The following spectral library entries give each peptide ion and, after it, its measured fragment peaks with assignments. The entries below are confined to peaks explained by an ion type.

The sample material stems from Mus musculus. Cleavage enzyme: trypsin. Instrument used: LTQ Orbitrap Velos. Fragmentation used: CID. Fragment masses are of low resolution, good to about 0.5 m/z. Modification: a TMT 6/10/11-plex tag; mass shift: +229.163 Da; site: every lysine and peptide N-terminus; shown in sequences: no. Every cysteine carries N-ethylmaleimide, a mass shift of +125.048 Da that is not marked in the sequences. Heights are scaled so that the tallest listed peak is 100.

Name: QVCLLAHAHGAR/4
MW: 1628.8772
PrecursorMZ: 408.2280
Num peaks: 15
278.19 12 y8(3+)
303.22 3 y3
324.69 18 y6(2+)
343.17 17 b3(2+)
358.25 13 b1
360.26 58 y7(2+)
391.90 19 y10(3+)
416.74 58 y8(2+)
457.30 46 b2
458.27 5 b2 isotope
473.40 100 y9(2+)
511.27 9 y5
685.33 23 b3
686.30 4 b3 isotope
798.42 13 b4
ID confidence: 99%

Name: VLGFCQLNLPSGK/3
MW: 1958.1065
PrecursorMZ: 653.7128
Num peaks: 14
309.14 12 y4(2+)
376.24 5 y1
433.43 4 y2
501.98 2 b6(2+)
520.34 5 y3
558.57 11 b7(2+)
615.67 10 b8(2+)
617.39 45 y4
618.38 20 y4 isotope
672.18 100 b9(2+)
730.50 2 y5
1002.49 3 b6
1229.61 2 b8
1342.69 6 b9
ID confidence: 99%